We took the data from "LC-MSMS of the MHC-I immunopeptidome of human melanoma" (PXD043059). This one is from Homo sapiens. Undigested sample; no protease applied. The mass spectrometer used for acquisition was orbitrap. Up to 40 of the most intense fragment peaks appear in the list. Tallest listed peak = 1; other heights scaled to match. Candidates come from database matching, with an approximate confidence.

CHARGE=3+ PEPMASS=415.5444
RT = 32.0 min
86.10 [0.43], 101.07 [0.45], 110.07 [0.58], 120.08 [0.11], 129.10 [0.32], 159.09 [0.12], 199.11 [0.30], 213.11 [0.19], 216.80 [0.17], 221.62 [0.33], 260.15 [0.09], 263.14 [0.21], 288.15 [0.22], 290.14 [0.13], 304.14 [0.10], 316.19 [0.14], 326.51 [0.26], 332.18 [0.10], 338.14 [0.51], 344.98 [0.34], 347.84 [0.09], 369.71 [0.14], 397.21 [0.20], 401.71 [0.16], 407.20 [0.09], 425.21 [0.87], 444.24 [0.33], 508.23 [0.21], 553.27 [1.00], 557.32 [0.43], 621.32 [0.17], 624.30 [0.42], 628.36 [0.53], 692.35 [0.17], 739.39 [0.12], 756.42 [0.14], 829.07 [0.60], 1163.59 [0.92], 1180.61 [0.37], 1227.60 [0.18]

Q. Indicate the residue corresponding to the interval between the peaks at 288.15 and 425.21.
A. Gap of 137.06 observed, consistent with residue mass 137.06 for histidine (H).

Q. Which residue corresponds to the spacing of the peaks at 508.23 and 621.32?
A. Taking the difference yields 113.09, in agreement with leucine or isoleucine (L/I), residue mass 113.08.

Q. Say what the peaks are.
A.
b4 553.27
b3 425.21
imm. H 110.07
y5-CH4SO 628.36
imm. Q 101.07
imm. L/I 86.10
y4-CH4SO 557.32
b5 624.30
y3-CH4SO 444.24
b2 288.15
y3 508.23
a3 397.21
b3++ 213.11
y5 692.35
y4 621.32
y6-CH4SO 756.42
imm. W 159.09
b5-NH3++ 304.14
b3-H2O 407.20
a2 260.15

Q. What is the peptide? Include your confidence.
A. RMHQAIM[Oxidation]RW
Match confidence: 99%

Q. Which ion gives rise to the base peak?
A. The peak at m/z 553.27 is b4: the first 4 residues (RMHQ), charge 1+.